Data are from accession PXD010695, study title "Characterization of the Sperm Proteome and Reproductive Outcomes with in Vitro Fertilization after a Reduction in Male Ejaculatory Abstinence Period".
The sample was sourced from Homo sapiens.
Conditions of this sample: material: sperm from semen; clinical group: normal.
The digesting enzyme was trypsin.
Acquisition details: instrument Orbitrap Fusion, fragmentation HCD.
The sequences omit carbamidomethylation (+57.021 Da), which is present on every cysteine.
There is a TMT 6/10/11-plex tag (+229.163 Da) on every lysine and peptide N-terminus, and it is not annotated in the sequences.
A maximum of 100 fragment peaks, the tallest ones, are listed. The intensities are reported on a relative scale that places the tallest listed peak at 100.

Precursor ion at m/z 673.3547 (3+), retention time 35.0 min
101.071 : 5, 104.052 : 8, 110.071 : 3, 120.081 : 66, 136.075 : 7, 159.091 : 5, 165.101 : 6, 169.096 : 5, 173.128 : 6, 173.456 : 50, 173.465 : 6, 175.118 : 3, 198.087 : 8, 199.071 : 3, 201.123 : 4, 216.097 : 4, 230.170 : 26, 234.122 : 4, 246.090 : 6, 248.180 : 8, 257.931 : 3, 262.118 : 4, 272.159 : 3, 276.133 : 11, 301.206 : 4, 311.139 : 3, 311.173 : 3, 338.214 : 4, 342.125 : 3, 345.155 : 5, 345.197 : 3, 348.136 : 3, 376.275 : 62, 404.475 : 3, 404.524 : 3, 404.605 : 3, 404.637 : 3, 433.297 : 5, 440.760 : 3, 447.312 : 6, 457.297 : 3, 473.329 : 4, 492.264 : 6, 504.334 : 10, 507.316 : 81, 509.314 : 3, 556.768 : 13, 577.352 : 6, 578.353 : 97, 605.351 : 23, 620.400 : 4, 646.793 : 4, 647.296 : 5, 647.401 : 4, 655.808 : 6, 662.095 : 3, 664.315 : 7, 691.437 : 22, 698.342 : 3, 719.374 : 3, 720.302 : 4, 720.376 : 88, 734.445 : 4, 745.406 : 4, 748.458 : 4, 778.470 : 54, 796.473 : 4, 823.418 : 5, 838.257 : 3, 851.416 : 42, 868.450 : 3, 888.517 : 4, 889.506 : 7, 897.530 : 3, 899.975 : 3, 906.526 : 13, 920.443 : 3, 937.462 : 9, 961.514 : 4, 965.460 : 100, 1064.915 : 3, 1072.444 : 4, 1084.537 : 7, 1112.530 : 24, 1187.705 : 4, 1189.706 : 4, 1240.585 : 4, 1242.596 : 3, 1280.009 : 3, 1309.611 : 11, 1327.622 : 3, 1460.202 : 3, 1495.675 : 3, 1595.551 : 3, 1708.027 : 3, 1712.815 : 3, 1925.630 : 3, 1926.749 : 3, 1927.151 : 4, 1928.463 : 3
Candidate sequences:
1. DFLDMNFQSLAMK (0.99)
Theoretical neutral mass: 2017.0419 Da | Precursor error: +0.2 ppm | Explained intensity: 72% | Cleavages seen: 12 of 12 | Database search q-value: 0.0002 | Stretches of unproven order: none
Annotated peaks: 101.071 is immonium Q, 104.052 is immonium M, 120.081 is immonium F, 173.128 is internal-SL-CO, 198.087 is internal-QS-H2O, 201.123 is internal-SL, 216.097 is internal-QS, 230.170 is cleaved tag, 234.122 is internal-NF-CO, 246.090 is internal-MN, 262.118 is internal-NF, 272.159 is internal-SLA, 276.133 is internal-FQ, 345.197 is b_1, 376.275 is y_1, 492.264 is b_2, 507.316 is y_2, 577.352 is a_3, 578.353 is y_3, 605.351 is b_3, 691.437 is y_4, 720.376 is b_4, 778.470 is y_5, 823.418 is a_5, 851.416 is b_5, 888.517 is y_6-H2O, 889.506 is y_6-NH3, 906.526 is y_6, 937.462 is a_6, 965.460 is b_6, 1084.537 is a_7, 1112.530 is b_7, 1240.585 is b_8, 1309.611 is b_9-H2O, 1327.622 is b_9